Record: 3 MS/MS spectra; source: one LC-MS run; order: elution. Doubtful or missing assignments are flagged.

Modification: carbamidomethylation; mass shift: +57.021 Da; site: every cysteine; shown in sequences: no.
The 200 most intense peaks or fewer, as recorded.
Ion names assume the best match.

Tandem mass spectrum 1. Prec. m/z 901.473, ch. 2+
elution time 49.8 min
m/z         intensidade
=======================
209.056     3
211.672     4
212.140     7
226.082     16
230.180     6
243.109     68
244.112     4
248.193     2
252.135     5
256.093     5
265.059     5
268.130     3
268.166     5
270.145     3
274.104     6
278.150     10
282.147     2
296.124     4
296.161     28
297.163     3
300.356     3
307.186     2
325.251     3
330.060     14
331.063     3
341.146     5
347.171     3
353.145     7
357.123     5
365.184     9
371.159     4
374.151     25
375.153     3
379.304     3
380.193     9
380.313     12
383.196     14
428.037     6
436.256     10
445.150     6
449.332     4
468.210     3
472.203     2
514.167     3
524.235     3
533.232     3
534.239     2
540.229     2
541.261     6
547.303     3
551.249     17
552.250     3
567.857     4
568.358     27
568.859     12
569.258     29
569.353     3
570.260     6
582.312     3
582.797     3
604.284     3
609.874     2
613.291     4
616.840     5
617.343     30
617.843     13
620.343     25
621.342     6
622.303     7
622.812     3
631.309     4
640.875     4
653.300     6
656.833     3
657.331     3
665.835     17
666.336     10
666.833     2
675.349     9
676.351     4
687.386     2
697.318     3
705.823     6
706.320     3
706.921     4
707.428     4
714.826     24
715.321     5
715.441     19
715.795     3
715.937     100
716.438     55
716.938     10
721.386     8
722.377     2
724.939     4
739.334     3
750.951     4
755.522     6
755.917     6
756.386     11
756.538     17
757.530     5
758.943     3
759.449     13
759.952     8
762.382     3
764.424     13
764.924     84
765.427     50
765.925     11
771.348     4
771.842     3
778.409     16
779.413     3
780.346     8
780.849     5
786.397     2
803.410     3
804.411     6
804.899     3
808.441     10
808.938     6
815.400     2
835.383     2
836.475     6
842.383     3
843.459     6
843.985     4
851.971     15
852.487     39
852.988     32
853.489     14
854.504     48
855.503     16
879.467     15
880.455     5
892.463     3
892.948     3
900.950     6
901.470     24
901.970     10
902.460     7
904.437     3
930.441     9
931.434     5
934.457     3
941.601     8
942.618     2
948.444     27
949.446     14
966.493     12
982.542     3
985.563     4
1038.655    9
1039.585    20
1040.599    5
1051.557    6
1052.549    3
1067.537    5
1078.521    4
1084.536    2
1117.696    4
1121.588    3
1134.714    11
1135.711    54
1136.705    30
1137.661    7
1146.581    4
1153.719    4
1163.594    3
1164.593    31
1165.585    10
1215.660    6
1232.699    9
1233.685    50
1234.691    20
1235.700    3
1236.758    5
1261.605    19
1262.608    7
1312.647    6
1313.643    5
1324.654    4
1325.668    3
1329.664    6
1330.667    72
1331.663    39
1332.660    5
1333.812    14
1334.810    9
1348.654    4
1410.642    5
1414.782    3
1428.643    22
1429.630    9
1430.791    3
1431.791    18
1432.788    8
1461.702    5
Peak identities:
380.313 y3 +PK(+4.03)K(+4.03)
854.504 y7
1039.585 y9 +GQ
1233.685 y11 +PP
617.343 y11(2+)
1431.791 y13 +PT
764.924 y14(2+) +P
808.441 y15(2+) +S
274.104 b3 +GES
371.159 b4 +P
468.210 b5 +P
569.258 b6 +T
948.444 b10
449.332 y4-H3PO4
941.601 y9-H3PO4
1038.655 y10-H3PO4
1135.711 y11-H3PO4
568.358 y11-H3PO4(2+)
1236.758 y12-H3PO4
1333.812 y13-H3PO4
715.937 y14-H3PO4(2+)
755.917 y14-H2O(2+)
759.449 y15-H3PO4(2+)
256.093 b3-H2O
353.145 b4-H2O
551.249 b6-H2O
930.441 b10-H2O
1324.654 b14-H3PO4
541.261 a6
852.487 precursor-H3PO4(2+)
892.463 precursor-H2O(2+)
901.470 precursor(2+)
230.180 PK(+4.03) internal
252.135 PPG internal
265.059 S(+79.97)P internal
278.150 PPT-H2O internal
282.147 SPP internal
296.161 PPT internal
380.193 PPGQ internal
383.196 SPPT internal
436.256 QPPI internal
297.163 PPT internal iso1
552.250 b6-H2O iso1
568.859 y11-H3PO4(2+) iso1
570.260 b6 iso1
617.843 y11(2+) iso1
716.438 y14-H3PO4(2+) iso1
716.938 y14-H3PO4(2+) iso2
759.952 y15-H3PO4(2+) iso1
765.427 y14(2+) iso1
765.925 y14(2+) iso2
808.938 y15(2+) iso1
852.988 precursor-H3PO4(2+) iso1
853.489 precursor-H3PO4(2+) iso2
855.503 y7 iso1
901.970 precursor(2+) iso1
949.446 b10 iso1
1136.705 y11-H3PO4 iso1
1234.691 y11 iso1
1235.700 y11 iso2
1325.668 b14-H3PO4 iso1
1334.810 y13-H3PO4 iso1
1432.788 y13 iso1
Leading candidate: GESPPTPPGQPPIS(+79.97)PK(+4.03)K(+4.03) (prob. 0.99)
Intensity explained: 53%; Bond coverage: 8 of 16; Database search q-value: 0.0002; Protein: Phosphatidylinositol 3,4,5-trisphosphate 5-phosphatase 1 (INPP5D, Q92835); Taxon: Homo sapiens

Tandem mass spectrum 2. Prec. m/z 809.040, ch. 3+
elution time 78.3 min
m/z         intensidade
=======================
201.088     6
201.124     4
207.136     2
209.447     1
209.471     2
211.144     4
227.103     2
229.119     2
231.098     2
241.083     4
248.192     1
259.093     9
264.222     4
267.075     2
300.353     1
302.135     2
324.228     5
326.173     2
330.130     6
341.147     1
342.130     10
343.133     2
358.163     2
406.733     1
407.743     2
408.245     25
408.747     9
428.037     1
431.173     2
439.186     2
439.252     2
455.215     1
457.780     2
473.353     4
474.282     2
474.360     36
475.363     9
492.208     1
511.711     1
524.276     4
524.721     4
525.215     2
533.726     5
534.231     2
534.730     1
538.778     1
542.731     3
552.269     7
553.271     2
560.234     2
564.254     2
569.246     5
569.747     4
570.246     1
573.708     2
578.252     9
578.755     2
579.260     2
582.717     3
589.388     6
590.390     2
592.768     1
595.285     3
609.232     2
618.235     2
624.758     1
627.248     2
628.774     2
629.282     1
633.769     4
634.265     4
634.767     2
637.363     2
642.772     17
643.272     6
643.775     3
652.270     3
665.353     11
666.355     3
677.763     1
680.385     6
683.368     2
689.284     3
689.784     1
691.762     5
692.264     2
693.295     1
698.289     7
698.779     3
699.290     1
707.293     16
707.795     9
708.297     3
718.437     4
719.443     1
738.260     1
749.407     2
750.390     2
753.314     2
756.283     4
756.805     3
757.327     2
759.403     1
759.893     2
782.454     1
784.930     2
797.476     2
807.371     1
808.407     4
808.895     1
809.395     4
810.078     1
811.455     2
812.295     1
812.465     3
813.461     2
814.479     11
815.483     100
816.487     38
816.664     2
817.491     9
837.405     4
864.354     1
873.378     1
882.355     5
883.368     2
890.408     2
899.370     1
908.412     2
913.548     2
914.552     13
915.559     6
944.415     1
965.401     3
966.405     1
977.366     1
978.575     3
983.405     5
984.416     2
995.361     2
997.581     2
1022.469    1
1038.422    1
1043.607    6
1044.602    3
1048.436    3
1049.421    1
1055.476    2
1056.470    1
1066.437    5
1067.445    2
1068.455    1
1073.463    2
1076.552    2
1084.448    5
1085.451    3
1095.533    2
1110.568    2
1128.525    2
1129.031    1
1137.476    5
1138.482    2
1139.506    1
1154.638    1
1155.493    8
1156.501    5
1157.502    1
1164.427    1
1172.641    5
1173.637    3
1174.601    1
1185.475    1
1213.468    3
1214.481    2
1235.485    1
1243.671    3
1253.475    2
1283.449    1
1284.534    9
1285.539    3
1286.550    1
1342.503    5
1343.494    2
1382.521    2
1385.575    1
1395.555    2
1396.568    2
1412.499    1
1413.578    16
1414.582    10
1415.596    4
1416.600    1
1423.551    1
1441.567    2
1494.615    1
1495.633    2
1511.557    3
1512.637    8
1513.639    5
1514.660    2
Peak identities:
264.222 y2 +LK(+4.03)
474.360 y4 +PL
589.388 y5 +D
718.437 y6 +E
815.483 y7 +P
408.245 y7(2+)
914.552 y8 +V
457.780 y8(2+)
1043.607 y9 +E
1172.641 y10 +E
1243.671 y11 +A
267.075 b2 +VS(+79.97)
1253.475 b12
627.248 b12(2+)
1382.521 b13 +E
691.762 b13(2+)
1511.557 b14 +E
756.283 b14(2+)
797.476 y7-H2O
1154.638 y10-H2O
341.147 b4-H3PO4
652.270 b7-H3PO4
753.314 b8-H3PO4
882.355 b9-H3PO4
983.405 b10-H3PO4
492.208 b10-H3PO4(2+)
1084.448 b11-H3PO4
1164.427 b11-H2O
542.731 b11-H3PO4(2+)
582.717 b11-H2O(2+)
1155.493 b12-H3PO4
578.252 b12-H3PO4(2+)
618.235 b12-H2O(2+)
1284.534 b13-H3PO4
642.772 b13-H3PO4(2+)
1413.578 b14-H3PO4
707.293 b14-H3PO4(2+)
1512.637 b15-H3PO4
201.088 AE internal
201.124 EV-CO internal
211.144 PL internal
227.103 PE internal
229.119 EV internal
231.098 TE internal
241.083 EE-H2O internal
259.093 EE internal
302.135 TAE internal
324.228 PLL internal
326.173 EVP internal
330.130 AEE internal
342.130 PED internal
358.163 EEV internal
439.186 PEDP internal
455.215 EEVP internal
552.269 PEDPL internal
665.353 PEDPLL internal
343.133 PED internal iso1
408.747 y7(2+) iso1
475.363 y4 iso1
553.271 PEDPL internal iso1
578.755 b12-H3PO4(2+) iso1
579.260 b12-H3PO4(2+) iso2
590.390 y5 iso1
643.272 b13-H3PO4(2+) iso1
643.775 b13-H3PO4(2+) iso2
666.355 PEDPLL internal iso1
692.264 b13(2+) iso1
707.795 b14-H3PO4(2+) iso1
708.297 b14-H3PO4(2+) iso2
719.443 y6 iso1
816.487 y7 iso1
817.491 y7 iso2
915.559 y8 iso1
984.416 b10-H3PO4 iso1
1044.602 y9 iso1
1085.451 b11-H3PO4 iso1
1156.501 b12-H3PO4 iso1
1157.502 b12-H3PO4 iso2
1173.637 y10 iso1
1285.539 b13-H3PO4 iso1
1286.550 b13-H3PO4 iso2
1414.582 b14-H3PO4 iso1
1415.596 b14-H3PO4 iso2
1416.600 b14-H3PO4 iso3
1513.639 b15-H3PO4 iso1
Leading candidate: VS(+79.97)GDSSHTETTAEEVPEDPLLK(+4.03) (prob. 0.40) or VSGDSS(+79.97)HTETTAEEVPEDPLLK(+4.03) (prob. 0.25) or VSGDS(+79.97)SHTETTAEEVPEDPLLK(+4.03) (prob. 0.25) or VSGDSSHT(+79.97)ETTAEEVPEDPLLK(+4.03) (prob. 0.10)
The doubt is over which residue is modified.
Protein: BCL-6 corepressor (BCOR, Q6W2J9); Taxon: Homo sapiens

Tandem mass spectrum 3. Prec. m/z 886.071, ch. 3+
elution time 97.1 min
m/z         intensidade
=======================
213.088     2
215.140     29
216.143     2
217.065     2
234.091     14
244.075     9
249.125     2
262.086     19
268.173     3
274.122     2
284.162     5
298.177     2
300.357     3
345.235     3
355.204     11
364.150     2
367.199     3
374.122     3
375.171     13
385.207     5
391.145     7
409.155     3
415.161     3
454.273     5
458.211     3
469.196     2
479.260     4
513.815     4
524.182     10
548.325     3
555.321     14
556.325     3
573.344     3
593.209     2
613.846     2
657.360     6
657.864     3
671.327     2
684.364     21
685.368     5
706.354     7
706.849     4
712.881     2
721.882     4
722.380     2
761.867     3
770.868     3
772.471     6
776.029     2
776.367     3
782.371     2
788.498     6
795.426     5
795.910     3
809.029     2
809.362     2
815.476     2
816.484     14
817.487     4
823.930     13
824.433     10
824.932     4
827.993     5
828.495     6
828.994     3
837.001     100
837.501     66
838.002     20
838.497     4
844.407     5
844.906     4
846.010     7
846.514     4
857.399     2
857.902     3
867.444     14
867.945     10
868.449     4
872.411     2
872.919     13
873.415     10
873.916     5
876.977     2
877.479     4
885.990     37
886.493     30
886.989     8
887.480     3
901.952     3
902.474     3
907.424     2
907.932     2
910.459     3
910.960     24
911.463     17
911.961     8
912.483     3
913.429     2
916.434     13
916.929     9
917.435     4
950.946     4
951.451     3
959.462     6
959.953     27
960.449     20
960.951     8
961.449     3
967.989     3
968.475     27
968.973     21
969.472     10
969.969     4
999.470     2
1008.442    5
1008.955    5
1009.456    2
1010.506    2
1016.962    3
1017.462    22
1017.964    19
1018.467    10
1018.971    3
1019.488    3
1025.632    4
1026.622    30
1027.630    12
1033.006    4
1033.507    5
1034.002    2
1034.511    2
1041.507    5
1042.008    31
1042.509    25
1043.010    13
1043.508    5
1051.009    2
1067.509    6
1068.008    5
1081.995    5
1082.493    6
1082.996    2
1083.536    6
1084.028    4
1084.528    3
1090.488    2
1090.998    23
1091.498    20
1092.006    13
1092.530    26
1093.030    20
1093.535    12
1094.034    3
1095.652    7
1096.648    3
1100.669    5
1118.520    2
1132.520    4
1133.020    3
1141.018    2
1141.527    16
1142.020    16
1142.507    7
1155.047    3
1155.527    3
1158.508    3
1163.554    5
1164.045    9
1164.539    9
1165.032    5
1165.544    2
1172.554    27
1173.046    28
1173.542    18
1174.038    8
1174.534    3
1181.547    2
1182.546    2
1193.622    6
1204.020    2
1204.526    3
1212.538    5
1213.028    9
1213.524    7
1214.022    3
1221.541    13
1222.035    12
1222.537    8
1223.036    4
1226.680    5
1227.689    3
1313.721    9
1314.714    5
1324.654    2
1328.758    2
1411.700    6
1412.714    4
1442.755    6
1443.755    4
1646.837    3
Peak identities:
268.173 y2 +SR(+6.02)
355.204 y3 +S
454.273 y4 +V
555.321 y5 +T
684.364 y6 +E
816.484 y7 +K(+4.03)
1026.622 y9 +PI
513.815 y9(2+)
1193.622 y10 +S(+79.97)
1324.654 y11 +M
1411.700 y12 +S
706.354 y12(2+)
770.868 y13(2+) +E
844.407 y14(2+) +F
872.919 y15(2+) +G
916.434 y16(2+) +S
959.953 y17(2+) +S
1017.462 y18(2+) +D
1090.998 y19(2+) +F
1141.527 y20(2+) +T
1221.541 y21(2+) +C
215.140 b2 +TI
375.171 b3 +C
1095.652 y10-H3PO4
548.325 y10-H3PO4(2+)
1226.680 y11-H3PO4
613.846 y11-H3PO4(2+)
1313.721 y12-H3PO4
657.360 y12-H3PO4(2+)
1442.755 y13-H3PO4
721.882 y13-H3PO4(2+)
761.867 y13-H2O(2+)
1646.837 y15-H3PO4
823.930 y15-H3PO4(2+)
867.444 y16-H3PO4(2+)
907.424 y16-H2O(2+)
910.960 y17-H3PO4(2+)
950.946 y17-H2O(2+)
968.475 y18-H3PO4(2+)
1042.008 y19-H3PO4(2+)
1081.995 y19-H2O(2+)
1092.530 y20-H3PO4(2+)
1132.520 y20-H2O(2+)
1172.554 y21-H3PO4(2+)
1212.538 y21-H2O(2+)
1213.028 y21-NH3(2+)
458.211 b4-H2O
1142.507 b20-H2O(2+)
234.091 CT-CO internal
244.075 CT-H2O internal
249.125 TF internal
262.086 CT internal
274.122 IC internal
364.150 TFD internal
391.145 CTF-H2O internal
409.155 CTF internal
524.182 CTFD internal
216.143 b2 iso1
556.325 y5 iso1
657.864 y12-H3PO4(2+) iso1
685.368 y6 iso1
706.849 y12(2+) iso1
722.380 y13-H3PO4(2+) iso1
817.487 y7 iso1
824.433 y15-H3PO4(2+) iso1
824.932 y15-H3PO4(2+) iso2
844.906 y14(2+) iso1
867.945 y16-H3PO4(2+) iso1
868.449 y16-H3PO4(2+) iso2
873.415 y15(2+) iso1
873.916 y15(2+) iso2
907.932 y16-H2O(2+) iso1
911.463 y17-H3PO4(2+) iso1
911.961 y17-H3PO4(2+) iso2
916.929 y16(2+) iso1
917.435 y16(2+) iso2
951.451 y17-H2O(2+) iso1
960.449 y17(2+) iso1
960.951 y17(2+) iso2
961.449 y17(2+) iso3
968.973 y18-H3PO4(2+) iso1
969.472 y18-H3PO4(2+) iso2
969.969 y18-H3PO4(2+) iso3
1017.964 y18(2+) iso1
1018.467 y18(2+) iso2
1018.971 y18(2+) iso3
1027.630 y9 iso1
1042.509 y19-H3PO4(2+) iso1
1043.010 y19-H3PO4(2+) iso2
1043.508 y19-H3PO4(2+) iso3
1082.493 y19-H2O(2+) iso1
1082.996 y19-H2O(2+) iso2
1091.498 y19(2+) iso1
1092.006 y19(2+) iso2
1093.030 y20-H3PO4(2+) iso1
1093.535 y20-H3PO4(2+) iso2
1094.034 y20-H3PO4(2+) iso3
1096.648 y10-H3PO4 iso1
1133.020 y20-H2O(2+) iso1
1142.020 y20(2+) iso1
1173.046 y21-H3PO4(2+) iso1
1173.542 y21-H3PO4(2+) iso2
1174.038 y21-H3PO4(2+) iso3
1213.524 y21-NH3(2+) iso1
1214.022 y21-NH3(2+) iso2
1222.035 y21(2+) iso1
1222.537 y21(2+) iso2
1223.036 y21(2+) iso3
1227.689 y11-H3PO4 iso1
1314.714 y12-H3PO4 iso1
1412.714 y12 iso1
1443.755 y13-H3PO4 iso1
Leading candidate: TICTFDSSGFESMS(+79.97)PIK(+4.03)ETVSSR(+6.02) (prob. 0.99)
Intensity explained: 67%; Bond coverage: 19 of 22; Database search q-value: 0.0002; Protein: Cell division cycle-associated protein 2 (CDCA2, Q69YH5); Taxon: Homo sapiens

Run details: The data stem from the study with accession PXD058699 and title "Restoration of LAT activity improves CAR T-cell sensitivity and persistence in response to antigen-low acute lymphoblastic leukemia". Sampled organism(s): Homo sapiens. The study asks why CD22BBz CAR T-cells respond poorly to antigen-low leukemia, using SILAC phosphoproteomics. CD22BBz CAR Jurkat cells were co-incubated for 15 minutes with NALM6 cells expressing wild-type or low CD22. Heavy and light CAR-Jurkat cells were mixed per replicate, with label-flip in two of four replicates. Protease for the digest: trypsin. Acquisition: HCD on Q Exactive HF-X.